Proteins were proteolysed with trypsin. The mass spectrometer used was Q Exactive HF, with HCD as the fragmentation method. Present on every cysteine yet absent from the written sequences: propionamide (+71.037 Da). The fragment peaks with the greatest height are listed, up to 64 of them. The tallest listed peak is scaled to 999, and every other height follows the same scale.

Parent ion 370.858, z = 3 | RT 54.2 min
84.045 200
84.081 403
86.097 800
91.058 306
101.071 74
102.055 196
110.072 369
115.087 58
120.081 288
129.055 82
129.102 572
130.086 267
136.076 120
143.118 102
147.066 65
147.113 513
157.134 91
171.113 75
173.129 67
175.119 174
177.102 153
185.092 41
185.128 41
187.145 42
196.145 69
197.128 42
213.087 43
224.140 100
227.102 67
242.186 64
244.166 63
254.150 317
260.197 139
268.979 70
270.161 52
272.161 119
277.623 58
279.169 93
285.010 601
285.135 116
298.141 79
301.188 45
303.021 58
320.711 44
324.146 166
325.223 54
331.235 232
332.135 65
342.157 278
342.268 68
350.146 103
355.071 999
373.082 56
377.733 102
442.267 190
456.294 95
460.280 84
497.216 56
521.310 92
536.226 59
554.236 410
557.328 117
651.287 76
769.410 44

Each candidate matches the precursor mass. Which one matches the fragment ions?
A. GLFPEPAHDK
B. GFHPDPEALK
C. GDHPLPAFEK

B fits best. The b and y ion matches total 2 for A, 11 for B and 1 for C.

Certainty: confident
Ions assigned:
- immonium L/I, 86.097
- y1-H2O, 129.102
- y1, 147.113
- b5, 554.236
- immonium K-NH3, 84.081
- immonium H, 110.072
- immonium F, 120.081
- b3, 342.157
- y1-NH3, 130.086
- y3, 331.235
- immonium E-H2O, 84.045
- immonium E, 102.055
- y4-H2O, 442.267
- b3-H2O, 324.146
- a2, 177.102
- y2, 260.197
- y5, 557.328
- int(FH), 285.135
- int(HPD), 350.146
- y5++, 279.169
- int(AL-CO), 157.134
- y4, 460.280
- int(PEA), 298.141
- b6, 651.287
- int(PE), 227.102
- y2-H2O, 242.186
- b5-H2O, 536.226
- b5++, 277.623
- int(FHPD), 497.216
- y5-H2O++, 270.161
- y7, 769.410
- int(PD), 213.087
- int(PD-CO), 185.092
- int(AL), 185.128